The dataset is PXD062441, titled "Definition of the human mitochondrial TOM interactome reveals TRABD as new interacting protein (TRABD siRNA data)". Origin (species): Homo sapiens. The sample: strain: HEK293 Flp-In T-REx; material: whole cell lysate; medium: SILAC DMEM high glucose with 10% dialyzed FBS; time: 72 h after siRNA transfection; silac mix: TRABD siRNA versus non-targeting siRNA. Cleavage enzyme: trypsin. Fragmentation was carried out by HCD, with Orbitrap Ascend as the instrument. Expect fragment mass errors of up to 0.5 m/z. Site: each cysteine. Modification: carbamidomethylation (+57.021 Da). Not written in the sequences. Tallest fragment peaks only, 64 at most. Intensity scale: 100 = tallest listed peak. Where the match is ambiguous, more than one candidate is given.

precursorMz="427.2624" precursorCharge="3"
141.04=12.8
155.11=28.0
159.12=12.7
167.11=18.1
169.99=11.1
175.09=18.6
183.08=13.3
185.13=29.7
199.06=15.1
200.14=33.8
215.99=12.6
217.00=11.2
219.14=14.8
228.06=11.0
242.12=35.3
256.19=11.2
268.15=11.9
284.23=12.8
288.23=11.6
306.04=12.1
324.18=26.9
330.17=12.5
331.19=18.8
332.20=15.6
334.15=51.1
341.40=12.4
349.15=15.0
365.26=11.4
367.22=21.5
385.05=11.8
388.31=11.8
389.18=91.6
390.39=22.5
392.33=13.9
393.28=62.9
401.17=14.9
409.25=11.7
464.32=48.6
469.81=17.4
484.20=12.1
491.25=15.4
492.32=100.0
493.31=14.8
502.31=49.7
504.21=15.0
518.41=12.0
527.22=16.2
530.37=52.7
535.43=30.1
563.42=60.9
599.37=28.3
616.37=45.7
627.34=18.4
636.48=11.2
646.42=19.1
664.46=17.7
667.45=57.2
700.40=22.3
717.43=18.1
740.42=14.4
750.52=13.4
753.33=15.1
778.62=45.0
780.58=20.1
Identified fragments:
y1-H2O: 167.11
y1: 185.13
y2: 242.12
a3: 365.26
y3: 389.18
b3: 393.28
b4: 492.32
b4 isotope: 493.31
y4: 502.31
b5: 563.42
y5: 616.37
b6-H2O: 646.42
b6: 664.46
y6: 717.43
b7: 778.62
Sequences that fit:
- R(+10)ILVATNLFGR(+10) (confidence 0.99)
Chemical formula: C45[13C]12H98N10[15N]8O14 | Matched intensity: 40% | Bonds covered: 8 of 10 | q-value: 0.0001